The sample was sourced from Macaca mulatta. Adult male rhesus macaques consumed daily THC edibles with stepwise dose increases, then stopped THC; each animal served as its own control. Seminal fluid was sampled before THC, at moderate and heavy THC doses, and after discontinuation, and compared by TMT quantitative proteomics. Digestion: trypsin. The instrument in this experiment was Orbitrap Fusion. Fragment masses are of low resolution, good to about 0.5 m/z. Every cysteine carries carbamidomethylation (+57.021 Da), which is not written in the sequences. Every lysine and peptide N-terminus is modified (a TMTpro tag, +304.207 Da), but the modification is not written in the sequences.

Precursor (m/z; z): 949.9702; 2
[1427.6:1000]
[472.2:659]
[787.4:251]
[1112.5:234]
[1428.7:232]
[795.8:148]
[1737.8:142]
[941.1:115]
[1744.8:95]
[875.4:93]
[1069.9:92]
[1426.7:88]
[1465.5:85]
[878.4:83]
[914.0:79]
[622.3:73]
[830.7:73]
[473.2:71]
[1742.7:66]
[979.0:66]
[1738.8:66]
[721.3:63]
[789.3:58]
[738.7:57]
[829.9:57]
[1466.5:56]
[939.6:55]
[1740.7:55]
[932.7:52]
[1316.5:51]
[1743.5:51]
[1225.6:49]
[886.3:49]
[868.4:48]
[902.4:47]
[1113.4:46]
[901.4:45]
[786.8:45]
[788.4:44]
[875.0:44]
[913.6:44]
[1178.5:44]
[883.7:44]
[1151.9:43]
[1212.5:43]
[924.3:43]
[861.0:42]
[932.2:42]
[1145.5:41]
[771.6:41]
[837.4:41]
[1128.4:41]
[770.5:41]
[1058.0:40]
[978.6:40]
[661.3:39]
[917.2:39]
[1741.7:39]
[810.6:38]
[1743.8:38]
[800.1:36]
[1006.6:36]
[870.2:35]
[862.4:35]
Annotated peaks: 472.2 [y4]; 787.4 [y7]; 902.4 [y8]; 1178.5 [y10]; 1465.5 [y13]; 622.3 [b3]; 721.3 [b4]; 868.4 [b5]; 1112.5 [b7]; 1225.6 [b8]; 1427.6 [b10]; 941.1 [precursor-H2O²⁺]; 473.2 [y4 isotope]; 788.4 [y7 isotope]; 1113.4 [b7 isotope]; 1428.7 [b10 isotope]; 1466.5 [y13 isotope]
Best hit: ESTVFEDLSDPAER [confident, 99%]
Chemical formula: C75[13C]7H128N18[15N]2O31; Calculated mass: 1897.9230 Da; Mass error: +1.5 ppm; Explained intensity: 54%; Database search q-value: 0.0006; Measured neutral mass: 1897.926 Da; Stretches of unproven order: S2-T3, S9-D10, P11-R14